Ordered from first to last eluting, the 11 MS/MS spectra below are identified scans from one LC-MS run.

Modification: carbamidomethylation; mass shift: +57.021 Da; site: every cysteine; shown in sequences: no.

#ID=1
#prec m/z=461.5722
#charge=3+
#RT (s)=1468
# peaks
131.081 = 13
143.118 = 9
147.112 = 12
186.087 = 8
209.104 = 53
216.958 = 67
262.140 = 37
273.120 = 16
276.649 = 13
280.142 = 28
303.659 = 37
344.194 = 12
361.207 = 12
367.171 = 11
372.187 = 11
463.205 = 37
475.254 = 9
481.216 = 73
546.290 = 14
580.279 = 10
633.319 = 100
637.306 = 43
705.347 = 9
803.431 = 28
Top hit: AHASNVGISANVDK
Probability correct: 0.99
Peak labels:
y6	633.319
b5	481.216
b2	209.104
b7	637.306
y2	262.140
b5-H2O	463.205
b3	280.142
y8	803.431
int. ASN	273.120
y5	546.290
y3	361.207
y1	147.112
int. ASNV	372.187
b4	367.171
b6	580.279
y4	475.254
int. AN	186.087

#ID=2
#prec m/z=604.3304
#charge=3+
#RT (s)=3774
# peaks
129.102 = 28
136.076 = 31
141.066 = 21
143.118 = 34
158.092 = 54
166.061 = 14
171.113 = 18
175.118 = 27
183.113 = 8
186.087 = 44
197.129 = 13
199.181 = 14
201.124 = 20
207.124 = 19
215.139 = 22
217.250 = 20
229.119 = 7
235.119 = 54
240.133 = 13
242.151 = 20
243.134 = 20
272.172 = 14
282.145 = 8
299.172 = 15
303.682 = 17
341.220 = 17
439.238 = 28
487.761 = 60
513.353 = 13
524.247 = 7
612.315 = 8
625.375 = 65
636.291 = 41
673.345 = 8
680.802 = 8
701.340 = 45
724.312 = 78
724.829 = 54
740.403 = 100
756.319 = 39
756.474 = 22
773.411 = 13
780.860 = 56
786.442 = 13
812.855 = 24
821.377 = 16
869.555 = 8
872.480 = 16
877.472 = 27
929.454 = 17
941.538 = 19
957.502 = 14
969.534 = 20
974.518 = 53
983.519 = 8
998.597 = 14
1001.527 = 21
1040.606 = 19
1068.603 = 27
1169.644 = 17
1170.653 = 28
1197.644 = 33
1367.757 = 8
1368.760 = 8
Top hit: LGNGNEDIELSGVKIPR
Probability correct: 0.90
Peak labels:
y1-NH3	158.092
a2	143.118
y1	175.118
y7	756.474
b2	171.113
y2	272.172
y9	998.597
y4	513.353
y8	869.555

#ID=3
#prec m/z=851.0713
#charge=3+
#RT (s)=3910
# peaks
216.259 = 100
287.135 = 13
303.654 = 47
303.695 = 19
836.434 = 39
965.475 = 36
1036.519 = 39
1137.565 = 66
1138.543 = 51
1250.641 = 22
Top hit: SAQSFEHVDHYLTAESWYRPK
Probability correct: 0.90
Peak labels:
y9	1137.565
y8	1036.519
y6	836.434
y7	965.475
y10	1250.641
b3	287.135

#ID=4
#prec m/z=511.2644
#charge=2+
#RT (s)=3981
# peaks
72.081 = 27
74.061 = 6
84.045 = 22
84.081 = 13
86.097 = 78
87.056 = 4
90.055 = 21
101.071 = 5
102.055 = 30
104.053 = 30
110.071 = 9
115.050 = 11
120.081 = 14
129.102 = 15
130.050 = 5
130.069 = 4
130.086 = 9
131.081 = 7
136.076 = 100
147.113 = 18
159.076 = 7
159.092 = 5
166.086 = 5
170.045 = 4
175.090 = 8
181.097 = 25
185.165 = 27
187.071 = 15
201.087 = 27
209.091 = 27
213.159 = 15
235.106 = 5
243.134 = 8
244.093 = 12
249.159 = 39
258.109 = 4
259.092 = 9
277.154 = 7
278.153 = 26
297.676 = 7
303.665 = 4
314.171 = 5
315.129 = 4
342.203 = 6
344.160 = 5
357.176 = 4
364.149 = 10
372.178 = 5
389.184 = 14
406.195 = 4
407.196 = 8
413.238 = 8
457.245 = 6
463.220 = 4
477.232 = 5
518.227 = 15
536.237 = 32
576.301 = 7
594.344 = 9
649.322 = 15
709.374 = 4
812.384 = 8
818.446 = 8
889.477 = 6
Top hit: VIEAYLGGEA
Probability correct: 0.99
Peak labels:
immonium Y	136.076
immonium L/I	86.097
immonium E	102.055
immonium V	72.081
a2	185.165
y2-H2O	201.087
immonium E-H2O	84.045
y1	90.055
b2	213.159
int. GGE	244.093
int. EAY	364.149
b4	413.238
b5	576.301
b3	342.203
int. IEA	314.171
int. IEAY	477.232
int. LGGE	357.176
y4-H2O	315.129
y3-H2O	258.109

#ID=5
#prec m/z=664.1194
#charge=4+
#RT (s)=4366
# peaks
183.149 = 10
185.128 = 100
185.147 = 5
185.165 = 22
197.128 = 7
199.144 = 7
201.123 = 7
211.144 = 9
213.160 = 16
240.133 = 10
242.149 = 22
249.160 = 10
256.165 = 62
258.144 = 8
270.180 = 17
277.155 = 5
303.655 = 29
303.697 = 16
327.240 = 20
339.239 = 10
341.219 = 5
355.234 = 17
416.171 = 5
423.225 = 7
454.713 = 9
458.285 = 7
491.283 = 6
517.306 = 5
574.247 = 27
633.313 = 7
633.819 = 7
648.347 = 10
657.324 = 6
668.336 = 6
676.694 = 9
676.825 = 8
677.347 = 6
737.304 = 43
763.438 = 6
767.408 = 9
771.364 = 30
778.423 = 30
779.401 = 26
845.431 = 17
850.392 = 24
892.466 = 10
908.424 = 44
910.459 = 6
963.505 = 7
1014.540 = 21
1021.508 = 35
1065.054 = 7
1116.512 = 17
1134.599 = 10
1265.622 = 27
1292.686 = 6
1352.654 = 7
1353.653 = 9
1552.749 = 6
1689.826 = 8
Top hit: LAAVVATPIKHSISPFIHNYAFEK
Probability correct: 0.99
Peak labels:
b2	185.128
b3	256.165
y7	908.424
y8	1021.508
y6	771.364
y10	1265.622
int. AAV	242.149
y17(2+)	1014.540
a4	327.240
b4	355.234
int. AVV	270.180
y14(2+)	845.431
int. PI-CO	183.149
int. PIK	339.239
y7(2+)	454.713
int. PI	211.144
y11 13C	1353.653
y17(3+)	676.694
y14	1689.826
y2-H2O	258.144
y11(2+)	676.825
y3	423.225
y18(2+)	1065.054
y11	1352.654
y10(2+) 13C	633.819
int. SI	201.123
y10(2+)	633.313
int. VV	199.144
y13	1552.749
y5	657.324
int. AAVV	341.219

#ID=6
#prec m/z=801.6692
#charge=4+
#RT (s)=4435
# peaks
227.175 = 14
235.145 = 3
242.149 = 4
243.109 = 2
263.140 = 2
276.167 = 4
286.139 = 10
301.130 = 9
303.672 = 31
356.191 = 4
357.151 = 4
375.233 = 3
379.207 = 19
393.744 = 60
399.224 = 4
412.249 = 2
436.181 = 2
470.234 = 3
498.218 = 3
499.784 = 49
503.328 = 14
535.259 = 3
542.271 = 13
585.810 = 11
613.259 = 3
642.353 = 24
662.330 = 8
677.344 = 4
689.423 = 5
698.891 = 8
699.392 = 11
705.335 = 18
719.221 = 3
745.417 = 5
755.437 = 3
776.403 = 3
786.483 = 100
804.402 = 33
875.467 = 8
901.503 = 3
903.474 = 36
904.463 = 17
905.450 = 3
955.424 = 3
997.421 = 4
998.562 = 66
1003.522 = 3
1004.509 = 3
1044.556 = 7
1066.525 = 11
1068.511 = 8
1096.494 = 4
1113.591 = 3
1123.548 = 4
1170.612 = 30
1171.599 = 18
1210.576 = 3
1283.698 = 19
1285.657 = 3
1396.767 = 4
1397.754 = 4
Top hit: LQHYYVVYGSQNNQLIIGDPDPSVKVTR
Probability correct: 0.99
Peak labels:
y7	786.483
y9	998.562
y7(2+)	393.744
y9(2+)	499.784
b7	903.474
b6	804.402
y11	1170.612
y12(2+)	642.353
b3	379.207
y12	1283.698
b5	705.335
int. LI	227.175
y4	503.328
b4	542.271
y11(2+)	585.810
b8	1066.525
y13(2+) 13C	699.392
int. IGD	286.139
int. HY	301.130
y13(2+)	698.891
y6	689.423
a5	677.344
int. QNN	357.151
b9	1123.548
y2	276.167
int. IIGD	399.224
y13	1396.767
int. NQL	356.191
b2	242.149
a6	776.403
y10	1113.591
y8	901.503
y14(2+)	755.437
b10	1210.576
int. YV-CO	235.145
int. NNQL	470.234
y3	375.233
int. YV	263.140
int. QN	243.109
int. YGSQ	436.181

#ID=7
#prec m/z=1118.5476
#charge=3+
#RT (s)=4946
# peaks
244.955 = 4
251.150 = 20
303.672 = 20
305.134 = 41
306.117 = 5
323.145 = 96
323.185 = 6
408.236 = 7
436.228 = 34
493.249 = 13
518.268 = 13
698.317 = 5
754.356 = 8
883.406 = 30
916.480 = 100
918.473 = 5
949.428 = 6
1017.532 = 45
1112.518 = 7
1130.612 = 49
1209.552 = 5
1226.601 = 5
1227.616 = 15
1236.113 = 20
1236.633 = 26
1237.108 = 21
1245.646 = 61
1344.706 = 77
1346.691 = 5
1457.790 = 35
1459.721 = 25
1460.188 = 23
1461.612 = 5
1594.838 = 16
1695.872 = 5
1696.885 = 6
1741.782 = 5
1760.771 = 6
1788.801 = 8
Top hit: NAHIGFNEPGTAFSSQTHLVDLTPSTIAANSR
Probability correct: 0.90
Peak labels:
y9	916.480
b3	323.145
y13	1344.706
y12	1245.646
y11	1130.612
y10	1017.532
b3-H2O	305.134
y14	1457.790
b4	436.228
b8	883.406
y28(2+)	1459.721
int. HI	251.150
y24(2+)	1236.113
y15	1594.838
y12-H2O	1227.616
y5	518.268
b5	493.249
b7	754.356
b21(2+)	1112.518
a4	408.236
y16 13C	1696.885
b12	1209.552
b17-H2O	1741.782
y16	1695.872
b3-NH3	306.117

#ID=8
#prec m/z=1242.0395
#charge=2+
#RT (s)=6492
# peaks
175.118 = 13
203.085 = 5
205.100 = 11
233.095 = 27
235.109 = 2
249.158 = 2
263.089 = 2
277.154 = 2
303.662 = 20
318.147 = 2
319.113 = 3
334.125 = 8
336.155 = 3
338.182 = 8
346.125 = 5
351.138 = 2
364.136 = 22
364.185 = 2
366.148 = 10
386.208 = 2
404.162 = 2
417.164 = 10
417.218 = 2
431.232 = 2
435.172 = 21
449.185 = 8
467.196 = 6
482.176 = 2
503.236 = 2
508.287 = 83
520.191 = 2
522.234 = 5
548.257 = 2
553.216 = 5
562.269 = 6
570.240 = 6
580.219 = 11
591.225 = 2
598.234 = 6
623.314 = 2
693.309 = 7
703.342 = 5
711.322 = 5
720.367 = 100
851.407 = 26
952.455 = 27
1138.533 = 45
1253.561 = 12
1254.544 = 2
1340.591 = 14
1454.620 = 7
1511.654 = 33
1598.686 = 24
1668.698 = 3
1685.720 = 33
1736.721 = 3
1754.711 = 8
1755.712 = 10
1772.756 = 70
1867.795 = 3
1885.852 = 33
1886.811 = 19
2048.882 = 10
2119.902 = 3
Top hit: TMMAYLSSSGNSDWTMPDGLYR
Probability correct: 0.99
Peak labels:
y6	720.367
y4	508.287
y16	1772.756
y9	1138.533
y17	1885.852
y15	1685.720
y13	1511.654
b2	233.095
y8	952.455
y7	851.407
y14	1598.686
b3	364.136
b4	435.172
y11	1340.591
y1	175.118
y10	1253.561
a2	205.100
y18	2048.882
y16-NH3	1755.712
b4-H2O	417.164
int. MAY	366.148
y2	338.182
int. MMA	334.125
b6-H2O	693.309
b5	598.234
a5	570.240
int. MA	203.085
y6-NH3	703.342
b6	711.322
b3-H2O	346.125
y15-NH3	1668.698
int. AY	235.109
y5	623.314
int. YL-CO	249.158
int. YLS	364.185
int. MM	263.089
int. YL	277.154

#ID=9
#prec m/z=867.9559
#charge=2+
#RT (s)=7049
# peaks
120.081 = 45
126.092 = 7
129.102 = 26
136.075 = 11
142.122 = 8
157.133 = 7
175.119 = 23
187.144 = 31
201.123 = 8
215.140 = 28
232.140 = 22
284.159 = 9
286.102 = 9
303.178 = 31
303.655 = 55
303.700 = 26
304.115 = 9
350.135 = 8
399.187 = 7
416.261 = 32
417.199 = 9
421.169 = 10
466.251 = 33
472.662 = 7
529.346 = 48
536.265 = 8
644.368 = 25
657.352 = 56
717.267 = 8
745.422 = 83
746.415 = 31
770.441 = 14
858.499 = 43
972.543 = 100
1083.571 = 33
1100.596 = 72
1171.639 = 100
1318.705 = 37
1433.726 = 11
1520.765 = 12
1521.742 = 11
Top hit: LTSDFAQNITDILAGR
Probability correct: 0.99
Peak labels:
y9	972.543
y11	1171.639
y7	745.422
y10	1100.596
y5	529.346
immonium F	120.081
y8	858.499
y12	1318.705
y10-NH3	1083.571
y4	416.261
a2	187.144
y3	303.178
b2	215.140
y6	644.368
y1	175.119
y2	232.140
y14	1520.765
y13	1433.726
int. SDFA	421.169
b3-H2O	284.159
int. TSD	304.115
b4	417.199
int. TSD-H2O	286.102
int. SDF	350.135
b4-H2O	399.187

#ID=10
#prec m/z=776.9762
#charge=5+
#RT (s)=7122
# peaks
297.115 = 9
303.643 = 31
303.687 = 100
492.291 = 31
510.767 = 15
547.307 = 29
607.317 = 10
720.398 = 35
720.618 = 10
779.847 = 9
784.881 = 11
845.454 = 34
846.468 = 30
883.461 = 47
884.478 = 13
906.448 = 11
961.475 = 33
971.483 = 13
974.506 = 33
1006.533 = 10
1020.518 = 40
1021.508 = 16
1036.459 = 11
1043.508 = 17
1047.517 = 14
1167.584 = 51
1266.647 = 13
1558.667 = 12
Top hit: VMSMYTDPNHIRVEDPGQIEGNMVFHYLDIFGR
Probability correct: 0.90
Peak labels:
y9	1167.584
y7	883.461
y8	1020.518
y6	720.398
y4	492.291
y8(2+)	510.767
y10	1266.647
y13(2+)	784.881
y5	607.317

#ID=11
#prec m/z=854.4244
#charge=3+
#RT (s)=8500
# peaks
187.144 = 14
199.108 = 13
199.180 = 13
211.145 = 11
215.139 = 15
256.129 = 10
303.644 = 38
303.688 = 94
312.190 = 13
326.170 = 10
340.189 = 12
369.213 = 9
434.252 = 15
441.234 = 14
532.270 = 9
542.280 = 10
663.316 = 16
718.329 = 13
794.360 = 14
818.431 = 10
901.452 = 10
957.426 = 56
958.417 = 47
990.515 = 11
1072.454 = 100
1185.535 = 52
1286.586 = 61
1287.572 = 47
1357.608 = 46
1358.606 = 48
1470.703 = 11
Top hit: TPLETIYTATLATIDYMNDMKR
Probability correct: 0.99
Peak labels:
y8	1072.454
y10	1286.586
y7	957.426
y9	1185.535
y11 13C	1358.606
y11	1357.608
y5	663.316
y3	434.252
int. TI	215.139
y6	794.360
int. TI-CO	187.144
b4	441.234
b2	199.108
b3	312.190
b9	990.515
y12	1470.703
int. PL	211.145
b7	818.431
b8-H2O	901.452
b5	542.280

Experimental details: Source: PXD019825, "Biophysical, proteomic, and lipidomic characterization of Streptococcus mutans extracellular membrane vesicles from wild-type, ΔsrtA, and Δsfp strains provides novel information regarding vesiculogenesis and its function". The sample was taken from Streptococcus mutans serotype C. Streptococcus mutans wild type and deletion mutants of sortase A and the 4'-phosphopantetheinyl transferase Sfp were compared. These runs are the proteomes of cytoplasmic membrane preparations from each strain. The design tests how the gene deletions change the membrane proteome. Experimental condition: material: cytoplasmic membrane; medium: Terleckyj defined medium; genotype: wild type. Enzyme: trypsin. MS/MS acquired on Q Exactive HF.